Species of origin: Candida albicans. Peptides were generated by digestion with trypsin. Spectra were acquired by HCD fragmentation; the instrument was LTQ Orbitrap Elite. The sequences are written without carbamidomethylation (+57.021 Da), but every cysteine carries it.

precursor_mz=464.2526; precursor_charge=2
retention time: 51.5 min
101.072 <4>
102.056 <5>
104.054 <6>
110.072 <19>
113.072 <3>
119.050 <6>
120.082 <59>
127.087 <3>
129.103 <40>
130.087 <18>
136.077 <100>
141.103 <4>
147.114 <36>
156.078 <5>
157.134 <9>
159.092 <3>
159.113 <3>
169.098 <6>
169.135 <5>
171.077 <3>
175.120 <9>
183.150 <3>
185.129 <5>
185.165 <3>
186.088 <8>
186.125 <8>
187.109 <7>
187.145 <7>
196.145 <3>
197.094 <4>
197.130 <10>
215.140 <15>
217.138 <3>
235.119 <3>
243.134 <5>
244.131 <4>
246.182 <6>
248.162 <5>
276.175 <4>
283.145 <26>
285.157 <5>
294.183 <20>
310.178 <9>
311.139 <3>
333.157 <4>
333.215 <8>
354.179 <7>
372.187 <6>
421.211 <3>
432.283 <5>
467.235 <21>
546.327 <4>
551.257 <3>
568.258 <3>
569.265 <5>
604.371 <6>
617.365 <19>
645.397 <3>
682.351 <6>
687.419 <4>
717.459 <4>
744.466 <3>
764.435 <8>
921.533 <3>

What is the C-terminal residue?
Lysine (K)

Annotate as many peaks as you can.
147.11 y1; 246.18 y2; 333.22 y3; 432.28 y4; 546.33 y5; 617.37 y6; 764.44 y7; 311.14 b2; 129.10 y1-H2O; 130.09 y1-NH3; 283.15 a2; 354.18 a3; 159.11 internal VS-CO; 169.10 internal VS-H2O; 186.09 internal AN; 187.11 internal VS; 285.16 internal ANV; 333.16 internal FAN; 372.19 internal ANVS; 120.08 imm. F; 136.08 imm. Y

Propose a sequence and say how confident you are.
YFANVSVK [0.99]